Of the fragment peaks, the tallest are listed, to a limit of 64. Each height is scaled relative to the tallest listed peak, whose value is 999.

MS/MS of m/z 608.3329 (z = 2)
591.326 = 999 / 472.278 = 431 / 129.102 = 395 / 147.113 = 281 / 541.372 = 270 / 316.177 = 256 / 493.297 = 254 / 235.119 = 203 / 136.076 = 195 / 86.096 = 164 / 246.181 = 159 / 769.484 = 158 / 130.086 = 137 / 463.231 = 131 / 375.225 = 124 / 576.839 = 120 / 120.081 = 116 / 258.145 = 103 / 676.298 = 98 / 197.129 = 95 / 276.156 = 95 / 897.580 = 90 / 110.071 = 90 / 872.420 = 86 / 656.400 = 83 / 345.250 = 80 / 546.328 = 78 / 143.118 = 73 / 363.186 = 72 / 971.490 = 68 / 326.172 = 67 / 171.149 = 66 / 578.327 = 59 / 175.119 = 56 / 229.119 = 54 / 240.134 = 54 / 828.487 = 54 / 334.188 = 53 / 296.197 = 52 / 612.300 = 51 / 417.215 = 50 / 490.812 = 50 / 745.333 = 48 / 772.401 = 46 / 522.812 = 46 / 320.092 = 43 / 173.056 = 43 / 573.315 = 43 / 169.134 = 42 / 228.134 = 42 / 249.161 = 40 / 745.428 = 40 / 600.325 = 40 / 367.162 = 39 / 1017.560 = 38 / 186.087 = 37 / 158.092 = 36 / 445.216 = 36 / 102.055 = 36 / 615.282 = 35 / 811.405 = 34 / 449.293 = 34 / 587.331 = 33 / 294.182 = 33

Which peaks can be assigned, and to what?
147.11 (y1+), 246.18 (y2+), 345.25 (y3+), 541.37 (y5+), 656.40 (y6+), 769.48 (y7+), 897.58 (y8+), 449.29 (y8++), 522.81 (y9++), 129.10 (y1-H2O+), 130.09 (y1-NH3+), 490.81 (y9-CH4SO++), 296.20 (int PVV), 326.17 (int LDP), 86.10 (imm L/I), 102.06 (imm E)

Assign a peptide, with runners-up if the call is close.
* [+42.0106]-EM[+15.9949]KLDPVVVK - 0.90